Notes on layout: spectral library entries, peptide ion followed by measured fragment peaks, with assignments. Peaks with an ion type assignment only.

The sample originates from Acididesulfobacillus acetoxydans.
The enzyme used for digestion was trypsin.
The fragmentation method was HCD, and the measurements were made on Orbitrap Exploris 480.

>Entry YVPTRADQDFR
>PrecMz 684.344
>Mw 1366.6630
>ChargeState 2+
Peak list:
101.072,16 = Imm-Q;
136.077,4 = Imm-Y;
175.120,22 = y1;
235.146,12 = a2;
322.189,100 = y2;
544.766,15 = y9-NH3^2;
553.278,7 = y9^2;
565.279,12 = y4;
675.341,8 = precursor-H2O^2;
803.415,15 = b7;
1046.497,81 = b9;
1088.514,13 = y9-NH3
Probability correct: 99%

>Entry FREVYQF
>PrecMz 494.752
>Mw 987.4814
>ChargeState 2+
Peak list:
101.072,27 = Imm-Q;
102.055,4 = Imm-E;
120.081,63 = Imm-F;
136.076,88 = Imm-Y;
166.087,60 = y1;
276.135,18 = y2-H2O;
277.119,31 = y2-NH3;
287.152,6 = b2-NH3;
292.131,6 = internal-YQ;
294.148,5 = y2;
304.179,5 = b2;
405.226,3 = a3;
416.195,5 = b3-NH3;
433.223,16 = b3;
504.295,28 = a4;
515.267,3 = b4-NH3;
532.290,89 = b4;
667.359,47 = a5;
695.355,100 = b5;
795.421,25 = a6;
823.413,49 = b6
Probability correct: 98%